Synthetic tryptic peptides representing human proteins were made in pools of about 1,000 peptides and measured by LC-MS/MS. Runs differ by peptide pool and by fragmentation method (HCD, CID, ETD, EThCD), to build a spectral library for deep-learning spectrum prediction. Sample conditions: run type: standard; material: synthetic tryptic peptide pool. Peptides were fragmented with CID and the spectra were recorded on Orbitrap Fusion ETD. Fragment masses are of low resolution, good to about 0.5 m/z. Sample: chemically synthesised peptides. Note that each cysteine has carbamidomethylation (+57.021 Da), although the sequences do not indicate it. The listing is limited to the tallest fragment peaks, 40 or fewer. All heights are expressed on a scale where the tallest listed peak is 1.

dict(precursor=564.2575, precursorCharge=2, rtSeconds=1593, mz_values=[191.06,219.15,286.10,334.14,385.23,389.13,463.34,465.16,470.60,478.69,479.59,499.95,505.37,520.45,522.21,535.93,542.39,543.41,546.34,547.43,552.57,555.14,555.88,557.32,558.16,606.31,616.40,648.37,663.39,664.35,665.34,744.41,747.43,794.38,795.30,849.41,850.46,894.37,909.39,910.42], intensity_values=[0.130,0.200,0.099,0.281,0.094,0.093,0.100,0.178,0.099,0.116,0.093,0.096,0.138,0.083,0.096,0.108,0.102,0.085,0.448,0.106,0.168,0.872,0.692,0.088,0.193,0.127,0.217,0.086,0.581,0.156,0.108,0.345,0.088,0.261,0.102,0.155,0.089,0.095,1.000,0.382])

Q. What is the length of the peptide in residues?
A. Length: 11 residues.

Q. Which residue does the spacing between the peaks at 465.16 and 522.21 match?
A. Observed 57.05, residue mass 57.02, matched to glycine (G).

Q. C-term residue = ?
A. K, that is, lysine.

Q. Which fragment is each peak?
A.
191.06 → a2
219.15 → b2
334.14 → b3
465.16 → b4
505.37 → y5
522.21 → b5
555.14 → prec-H2O(2+)
606.31 → y6
663.39 → y7
664.35 → y7 iso1
794.38 → y8
795.30 → y8 iso1
894.37 → b9
909.39 → y9
910.42 → y9 iso1

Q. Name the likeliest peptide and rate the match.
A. SMDMGTSALSK
Reliability: 0.99

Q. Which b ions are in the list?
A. b2, b3, b4, b5 and b9.

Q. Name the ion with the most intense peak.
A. The peak at m/z 909.39 belongs to y9, i.e. the last 9 residues (DMGTSALSK), charge 1+.

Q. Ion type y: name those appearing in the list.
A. y5, y6, y7, y8 and y9.

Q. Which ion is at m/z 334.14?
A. The peak at m/z 334.14 is assigned to b3, which represents the first 3 residues (SMD), charge 1+.